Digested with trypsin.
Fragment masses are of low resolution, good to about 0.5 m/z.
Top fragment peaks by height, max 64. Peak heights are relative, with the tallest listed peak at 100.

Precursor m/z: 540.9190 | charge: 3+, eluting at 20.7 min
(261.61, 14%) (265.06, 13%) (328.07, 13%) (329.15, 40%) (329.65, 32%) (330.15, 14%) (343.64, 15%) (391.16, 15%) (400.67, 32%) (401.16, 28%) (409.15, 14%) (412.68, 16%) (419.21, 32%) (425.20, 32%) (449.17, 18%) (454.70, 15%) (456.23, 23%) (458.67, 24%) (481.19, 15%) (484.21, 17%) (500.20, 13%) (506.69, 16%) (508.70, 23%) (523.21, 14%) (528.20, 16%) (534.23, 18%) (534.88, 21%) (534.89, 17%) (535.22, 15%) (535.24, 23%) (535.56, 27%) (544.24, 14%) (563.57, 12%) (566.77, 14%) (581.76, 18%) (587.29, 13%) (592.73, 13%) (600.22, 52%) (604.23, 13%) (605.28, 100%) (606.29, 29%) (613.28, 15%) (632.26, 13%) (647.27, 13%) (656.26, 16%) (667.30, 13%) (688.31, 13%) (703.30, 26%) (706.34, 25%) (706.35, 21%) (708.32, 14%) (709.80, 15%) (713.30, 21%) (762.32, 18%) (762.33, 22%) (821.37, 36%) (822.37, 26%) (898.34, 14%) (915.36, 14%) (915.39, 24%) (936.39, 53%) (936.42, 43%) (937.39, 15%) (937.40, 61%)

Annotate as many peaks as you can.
{"261.61": "b5²⁺", "400.67": "b7²⁺", "419.21": "y3", "425.20": "b4", "508.70": "b9²⁺ or y13³⁺", "535.24": "parent-H2O³⁺", "587.29": "y5-H2O", "605.28": "y5", "606.29": "y5 iso1", "656.26": "y11²⁺", "667.30": "b6-H2O", "688.31": "y6-H2O", "706.34": "y6", "762.33": "y13²⁺", "821.37": "y7", "915.39": "b8", "936.39": "y8"}

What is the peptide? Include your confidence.
* PGRNPYDDTGELMR, probability 99%

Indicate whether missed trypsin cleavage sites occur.
Count: 1. Location: after R3.